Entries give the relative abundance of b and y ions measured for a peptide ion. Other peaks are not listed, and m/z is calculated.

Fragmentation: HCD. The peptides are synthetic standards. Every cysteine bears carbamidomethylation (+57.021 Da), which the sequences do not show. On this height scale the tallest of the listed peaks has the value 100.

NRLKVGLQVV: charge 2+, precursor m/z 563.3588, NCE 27
118.086	2	y1+
217.155	8	y2+
271.151	5	b2+
345.213	5	y3+
384.235	5	b3+
391.256	1	b7++
455.285	36	b8++
504.819	100	b9++
512.330	10	b4+
611.399	17	b5+
614.387	3	y6+
668.420	4	b6+
742.482	2	y7+
781.504	15	b7+
855.566	2	y8+
909.563	11	b8+
1008.631	1	b9+

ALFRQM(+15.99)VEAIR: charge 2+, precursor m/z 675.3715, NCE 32
175.119	100	y1+
185.128	14	b2+
288.203	8	y2+
359.240	41	y3+
488.283	20	y4+
488.298	20	b4+
496.255	6	b8++
583.311	6	y9++
587.351	11	y5+
862.445	24	y7+
991.503	23	b8+
1062.540	15	b9+
1175.624	18	b10+

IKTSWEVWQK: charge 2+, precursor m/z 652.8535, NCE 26
147.113	8	y1+
242.186	38	b2+
275.171	6	y2+
343.234	9	b3+
430.266	2	b4+
461.251	13	y3+
560.319	9	y4+
579.801	1	b9++
596.311	38	y9++
616.345	3	b5+
689.362	10	y5+
745.388	3	b6+
844.456	7	b7+
875.441	9	y6+
962.473	24	y7+
1030.536	5	b8+
1063.521	100	y8+
1158.594	5	b9+
1191.616	2	y9+

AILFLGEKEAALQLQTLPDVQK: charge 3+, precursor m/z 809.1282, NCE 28
147.113	9	y1+
185.128	28	b2+
275.171	7	y2+
298.213	30	b3+
374.240	16	y3+
445.281	29	b4+
464.759	3	y8++
489.267	4	y4+
521.301	3	y9++
536.805	7	b10++
558.365	14	b5+
572.324	11	b11++
585.330	4	y10++
586.320	100	y5+
615.386	4	b6+
628.866	13	b12++
641.872	3	y11++
692.895	13	b13++
699.404	34	y6+
744.429	5	b7+
749.437	7	b14++
800.451	64	y7+
813.467	5	b15++
841.478	4	y15++
863.991	5	b16++
928.510	40	y8+
934.510	13	y17++
991.052	8	y18++
1041.594	36	y9+
1064.586	13	y19++
1072.604	19	b10+
1121.128	4	y20++
1143.641	35	b11+
1169.652	9	y10+
1256.725	17	b12+
1384.783	14	b13+
1497.868	4	b14+